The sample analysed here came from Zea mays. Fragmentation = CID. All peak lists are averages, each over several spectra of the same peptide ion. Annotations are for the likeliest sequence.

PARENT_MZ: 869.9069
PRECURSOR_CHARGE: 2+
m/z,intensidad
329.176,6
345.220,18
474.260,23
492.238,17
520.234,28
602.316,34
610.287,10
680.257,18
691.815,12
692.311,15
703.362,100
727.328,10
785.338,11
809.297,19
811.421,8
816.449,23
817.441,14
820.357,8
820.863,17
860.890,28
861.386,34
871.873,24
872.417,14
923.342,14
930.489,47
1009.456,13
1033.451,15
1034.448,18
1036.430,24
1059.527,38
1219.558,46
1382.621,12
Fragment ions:
345.22  y3 +VAR
474.26  y4 +E
602.32  y5 +Q
703.36  y6 +T
816.45  y7 +I
930.49  y8 +N
1059.53  y9 +E
1219.56  y10 +C(+57.02)
610.29  y10(2+)
1382.62  y11 +Y
691.82  y11(2+)
727.33  y12(2+) +A
820.36  y14(2+) +AD
520.23  b5
680.26  b6 +C(+57.02)
809.30  b7 +E
923.34  b8 +N
1036.43  b9 +I
492.24  a5
860.89  parent-H2O(2+)
861.39  parent-NH3(2+)
329.18  internal NIT
692.31  y11(2+) M+1
817.44  y7 M+1
Best match: VADAYC(+57.02)ENITQEVAR
How sure: confident
Molecular formula: C72H115N21O27S
Calculated mass: 1737.7992 Da
Explained intensity: 83%
Order not shown by the fragments: A2-D3, V13-R15